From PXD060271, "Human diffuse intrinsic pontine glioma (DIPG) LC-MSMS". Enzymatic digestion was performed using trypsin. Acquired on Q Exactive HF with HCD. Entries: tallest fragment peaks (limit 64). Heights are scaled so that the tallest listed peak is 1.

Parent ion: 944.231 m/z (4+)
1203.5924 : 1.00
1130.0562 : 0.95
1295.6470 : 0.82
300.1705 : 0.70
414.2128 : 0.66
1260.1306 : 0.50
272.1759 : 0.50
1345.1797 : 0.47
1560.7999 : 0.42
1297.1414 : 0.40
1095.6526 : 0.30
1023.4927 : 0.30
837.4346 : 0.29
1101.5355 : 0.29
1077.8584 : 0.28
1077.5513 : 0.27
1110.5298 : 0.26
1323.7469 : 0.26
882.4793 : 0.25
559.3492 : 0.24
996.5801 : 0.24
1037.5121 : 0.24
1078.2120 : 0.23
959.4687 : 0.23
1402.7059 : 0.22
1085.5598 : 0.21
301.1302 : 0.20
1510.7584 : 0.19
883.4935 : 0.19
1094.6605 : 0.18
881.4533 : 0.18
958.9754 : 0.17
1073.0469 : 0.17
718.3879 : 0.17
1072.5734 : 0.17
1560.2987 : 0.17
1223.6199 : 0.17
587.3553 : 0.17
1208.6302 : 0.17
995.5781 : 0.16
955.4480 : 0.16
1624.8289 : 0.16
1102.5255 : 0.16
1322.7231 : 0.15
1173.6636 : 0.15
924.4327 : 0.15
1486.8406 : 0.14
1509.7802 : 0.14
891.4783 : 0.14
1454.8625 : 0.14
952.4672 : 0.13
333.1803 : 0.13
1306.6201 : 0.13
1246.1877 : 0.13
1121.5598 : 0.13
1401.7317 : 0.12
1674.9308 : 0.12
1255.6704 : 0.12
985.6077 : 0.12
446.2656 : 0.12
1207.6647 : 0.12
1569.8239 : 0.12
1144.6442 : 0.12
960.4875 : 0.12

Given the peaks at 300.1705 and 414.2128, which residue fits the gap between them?
The peaks are 114.0423 apart, matching asparagine (N) with residue mass 114.0429.

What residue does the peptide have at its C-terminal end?
Lysine (K)

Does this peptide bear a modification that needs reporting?
Nope.

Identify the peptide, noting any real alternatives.
1. LWNIQTDTLVAIFGGVEGHRDEVLSADYDLLGEK 99%

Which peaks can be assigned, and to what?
[(1203.59, "y22^2"), (1130.06, "y21^2"), (1295.65, "y24^2"), (300.17, "b2"), (414.21, "b3"), (1260.13, "y23^2"), (272.18, "a2"), (1345.18, "y25^2"), (1560.80, "y29^2 13C"), (1023.49, "y9"), (837.43, "y7"), (1101.54, "y20^2"), (1110.53, "y10"), (559.35, "y5"), (959.47, "y17^2 13C"), (1402.71, "b26-H2O^2"), (1085.56, "b9"), (301.13, "int(WN)"), (958.98, "y17^2"), (1073.05, "y19^2"), (1560.30, "y29^2"), (1223.62, "y11"), (955.45, "b8-NH3"), (1509.78, "y28^2"), (952.47, "y8"), (333.18, "y3"), (1401.73, "y26^2"), (1255.67, "b11"), (446.27, "y4")]

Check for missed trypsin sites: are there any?
Yes; the enzyme missed 1, after R20.

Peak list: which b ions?
b2, b3, b9 and b11.

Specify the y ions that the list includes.
y3, y4, y5, y7, y8, y9, y10, y11, y17, y19, y20, y21, y22, y23, y24, y25, y26, y28 and y29.